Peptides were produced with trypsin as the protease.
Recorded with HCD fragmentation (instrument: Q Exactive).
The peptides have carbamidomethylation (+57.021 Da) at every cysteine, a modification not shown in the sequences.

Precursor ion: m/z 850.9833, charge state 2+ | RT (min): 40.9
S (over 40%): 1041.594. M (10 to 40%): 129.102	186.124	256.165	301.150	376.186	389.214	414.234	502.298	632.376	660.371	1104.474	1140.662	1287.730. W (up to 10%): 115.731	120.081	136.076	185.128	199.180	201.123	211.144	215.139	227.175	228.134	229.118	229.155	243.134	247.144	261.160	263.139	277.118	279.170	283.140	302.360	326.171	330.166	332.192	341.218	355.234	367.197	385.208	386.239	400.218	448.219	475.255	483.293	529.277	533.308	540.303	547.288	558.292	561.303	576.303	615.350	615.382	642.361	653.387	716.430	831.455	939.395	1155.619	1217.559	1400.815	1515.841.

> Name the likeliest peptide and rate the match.
GKDIFVPIDTIIGGQK (99%)

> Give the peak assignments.
m/z 120.081: immonium F
m/z 129.102: y_1-H2O
m/z 186.124: b_2
m/z 199.180: int(II-CO)
m/z 201.123: int(DI-CO)
m/z 211.144: int(PI)
m/z 215.139: int(TI)
m/z 227.175: int(II)
m/z 228.134: int(IGG)
m/z 229.118: int(DI)
m/z 247.144: int(FV)
m/z 261.160: int(IF)
m/z 283.140: b_3-H2O
m/z 301.150: b_3
m/z 326.171: int(PID)
m/z 330.166: int(IDT)
m/z 332.192: y_3
m/z 341.218: int(IIGG)
m/z 376.186: int(DIF)
m/z 386.239: a_4
m/z 389.214: y_4
m/z 414.234: b_4
m/z 475.255: int(DIFV)
m/z 502.298: y_5
m/z 533.308: a_5
m/z 540.303: int(PIDTI)
m/z 561.303: b_5
m/z 615.382: y_6
m/z 632.376: a_6
m/z 642.361: b_6-H2O
m/z 653.387: int(PIDTII)
m/z 660.371: b_6
m/z 716.430: y_7
m/z 831.455: y_8
m/z 1041.594: y_10
m/z 1140.662: y_11
m/z 1287.730: y_12
m/z 1400.815: y_13
m/z 1515.841: y_14